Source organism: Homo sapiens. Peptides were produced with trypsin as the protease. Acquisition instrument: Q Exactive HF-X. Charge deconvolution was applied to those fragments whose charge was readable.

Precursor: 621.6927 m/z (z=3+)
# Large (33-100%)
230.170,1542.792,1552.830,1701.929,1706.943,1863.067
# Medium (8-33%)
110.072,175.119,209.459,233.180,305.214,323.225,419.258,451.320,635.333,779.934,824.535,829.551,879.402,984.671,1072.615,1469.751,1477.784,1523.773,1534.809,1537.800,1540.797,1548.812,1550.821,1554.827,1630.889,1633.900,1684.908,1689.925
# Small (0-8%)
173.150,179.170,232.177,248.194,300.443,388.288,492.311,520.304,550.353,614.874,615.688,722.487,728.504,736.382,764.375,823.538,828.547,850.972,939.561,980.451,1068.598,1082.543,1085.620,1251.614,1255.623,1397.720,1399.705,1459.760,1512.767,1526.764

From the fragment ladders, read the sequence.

The precursor at m/z 621.6927 with charge 3+ has a neutral mass of 1862.056 Da.

The b series is read from the N-terminus and starts from a proton (1.007):
b1 419.258: +418.251 = N with the terminal +304.21
b2 520.304: +101.046 = T
b3 635.333: +115.029 = D
b4 764.375: +129.042 = E
b5 879.402: +115.027 = D
b6 980.451: +101.049 = T
Interval from the last b ion to the full peptide (MH+ less H2O): 864.60 = possibly K(+304.21) + K(+304.21)

Together the steps give (tmtpro)-NTDEDT[864.60 Da], with each open stretch written as its mass.

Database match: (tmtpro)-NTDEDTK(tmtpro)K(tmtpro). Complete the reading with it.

864.60: K(tmtpro)K(tmtpro), 864.604 by calculation
The whole peptide comes to 1862.057 Da, against 1862.056 measured.

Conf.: very strong, 99%
Peak annotations:
- 451.320: y1
- 984.671: y3
- 550.353: y4²⁺
- 614.874: y5²⁺
- 419.258: b1
- 520.304: b2
- 635.333: b3
- 764.375: b4
- 879.402: b5
- 980.451: b6
- 492.311: a2
- 736.382: a4
- 615.688: precursor-H2O³⁺
- 1863.067: precursor
- 305.214: intact tag